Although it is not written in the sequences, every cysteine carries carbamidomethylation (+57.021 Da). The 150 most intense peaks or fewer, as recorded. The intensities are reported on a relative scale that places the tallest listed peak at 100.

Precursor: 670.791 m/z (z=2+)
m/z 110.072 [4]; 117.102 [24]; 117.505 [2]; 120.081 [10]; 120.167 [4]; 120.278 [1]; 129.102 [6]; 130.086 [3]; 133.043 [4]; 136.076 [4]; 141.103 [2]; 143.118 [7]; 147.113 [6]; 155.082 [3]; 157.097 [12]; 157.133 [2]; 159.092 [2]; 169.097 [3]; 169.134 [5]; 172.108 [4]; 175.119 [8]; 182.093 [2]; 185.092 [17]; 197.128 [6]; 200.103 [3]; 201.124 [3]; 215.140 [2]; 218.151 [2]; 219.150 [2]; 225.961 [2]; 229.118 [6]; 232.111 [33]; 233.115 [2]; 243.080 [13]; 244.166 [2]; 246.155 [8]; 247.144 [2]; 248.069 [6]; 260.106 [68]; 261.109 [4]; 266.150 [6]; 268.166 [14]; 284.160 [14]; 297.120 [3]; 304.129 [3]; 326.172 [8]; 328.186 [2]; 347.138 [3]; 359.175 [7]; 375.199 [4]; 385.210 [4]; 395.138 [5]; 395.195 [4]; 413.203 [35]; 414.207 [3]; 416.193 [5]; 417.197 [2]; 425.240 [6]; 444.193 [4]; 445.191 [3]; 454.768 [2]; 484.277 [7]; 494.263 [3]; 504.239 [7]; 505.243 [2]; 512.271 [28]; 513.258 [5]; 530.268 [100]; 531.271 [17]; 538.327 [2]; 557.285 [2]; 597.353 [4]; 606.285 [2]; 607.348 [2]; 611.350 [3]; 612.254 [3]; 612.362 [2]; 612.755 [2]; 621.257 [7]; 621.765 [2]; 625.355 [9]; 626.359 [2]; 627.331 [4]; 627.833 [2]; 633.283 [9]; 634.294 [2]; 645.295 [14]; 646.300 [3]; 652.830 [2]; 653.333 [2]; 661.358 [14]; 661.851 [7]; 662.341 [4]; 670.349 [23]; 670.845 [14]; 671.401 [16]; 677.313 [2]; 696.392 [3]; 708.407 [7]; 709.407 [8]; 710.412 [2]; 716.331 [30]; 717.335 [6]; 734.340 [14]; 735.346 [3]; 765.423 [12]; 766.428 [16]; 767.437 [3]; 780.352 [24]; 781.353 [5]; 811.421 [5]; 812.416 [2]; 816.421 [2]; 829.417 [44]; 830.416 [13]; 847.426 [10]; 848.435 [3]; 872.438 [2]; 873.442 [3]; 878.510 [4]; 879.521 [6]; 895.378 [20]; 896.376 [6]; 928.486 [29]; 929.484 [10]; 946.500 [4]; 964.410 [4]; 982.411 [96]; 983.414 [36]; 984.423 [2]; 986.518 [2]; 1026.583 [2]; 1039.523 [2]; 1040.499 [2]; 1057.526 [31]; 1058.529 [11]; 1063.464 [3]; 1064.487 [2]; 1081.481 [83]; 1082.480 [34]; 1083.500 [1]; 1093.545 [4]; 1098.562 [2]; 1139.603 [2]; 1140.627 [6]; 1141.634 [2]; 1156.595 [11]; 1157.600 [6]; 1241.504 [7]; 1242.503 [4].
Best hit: VCVSDFEEEAR
ID confidence: 99%
Lower-ranked matches: none
Modifications: only the fixed ones
Cleavages seen: 10 of 10
Labelled peaks: 120.081 immonium F, 133.043 immonium C(cam), 175.119 y1, 232.111 a2, 233.115 a2 isotope, 246.155 y2, 260.106 b2, 261.109 b2 isotope, 347.138 int(CVS), 359.175 b3, 375.199 y3, 504.239 y4, 505.243 y4 isotope, 612.254 y10-H2O²⁺, 612.755 y10-H2O²⁺ isotope, 621.257 y10²⁺, 621.765 y10²⁺ isotope, 633.283 y5, 780.352 y6, 781.353 y6 isotope, 895.378 y7, 896.376 y7 isotope, 982.411 y8, 983.414 y8 isotope, 984.423 y8 2nd isotope, 1063.464 y9-H2O, 1081.481 y9, 1082.480 y9 isotope, 1241.504 y10, 1242.503 y10 isotope
Probably mixed in: SPVEVLADPGSNR (2+, m/z 670.85): 185.092 b2, 284.160 b3, 413.203 b4, 512.271 b5, 530.268 y5, 625.355 b6, 645.295 y6, 696.392 b7, 716.331 y7, 811.421 b8, 829.417 y8, 928.486 y9, 1057.526 y10, 1156.595 y11

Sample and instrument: The sample was sourced from Scophthalmus maximus. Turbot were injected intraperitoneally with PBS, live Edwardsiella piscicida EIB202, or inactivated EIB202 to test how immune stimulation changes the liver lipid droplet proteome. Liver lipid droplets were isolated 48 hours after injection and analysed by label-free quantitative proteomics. The sample: material: liver lipid droplets; time: 48 hours post-injection; treatment: PBS injection (control). The digestion used trypsin. Tandem mass spectra were obtained on Q Exactive HF by means of HCD fragmentation.